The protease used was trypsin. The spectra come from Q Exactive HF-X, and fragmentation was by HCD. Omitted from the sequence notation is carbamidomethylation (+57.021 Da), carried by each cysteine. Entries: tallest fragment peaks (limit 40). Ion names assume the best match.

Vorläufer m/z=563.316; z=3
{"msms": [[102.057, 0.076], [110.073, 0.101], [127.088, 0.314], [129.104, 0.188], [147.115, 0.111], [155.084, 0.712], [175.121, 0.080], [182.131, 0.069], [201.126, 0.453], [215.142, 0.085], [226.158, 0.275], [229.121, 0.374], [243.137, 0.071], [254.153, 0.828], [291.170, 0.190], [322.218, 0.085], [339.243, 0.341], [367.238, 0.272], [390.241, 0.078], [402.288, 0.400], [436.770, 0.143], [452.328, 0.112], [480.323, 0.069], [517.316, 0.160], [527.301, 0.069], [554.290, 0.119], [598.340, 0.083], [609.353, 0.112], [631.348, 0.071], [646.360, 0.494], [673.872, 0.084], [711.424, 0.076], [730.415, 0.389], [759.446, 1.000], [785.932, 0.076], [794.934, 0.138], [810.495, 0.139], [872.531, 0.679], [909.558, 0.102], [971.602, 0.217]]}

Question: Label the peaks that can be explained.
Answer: Imm-E at 102.057, Imm-H at 110.073, y1-H2O at 129.104, y1 at 147.115, a2 at 201.126, b2 at 229.121, y3 at 291.170, y4 at 390.241, y5 at 527.301, y6 at 598.340, y12^2 at 609.353, y13^2 at 673.872, y7 at 711.424, y14^2 at 730.415, y15-H2O^2 at 785.932, y15^2 at 794.934, y8 at 810.495, y9 at 909.558

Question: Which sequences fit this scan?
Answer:
* VELENGHVVLAHVSGK [0.99]

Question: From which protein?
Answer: Translation initiation factor IF-1 (infA, A0A2R7ZU24, Carnobacterium divergens), residues 24 to 39.

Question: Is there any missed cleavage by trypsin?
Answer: There are none.

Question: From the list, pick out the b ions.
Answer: b2.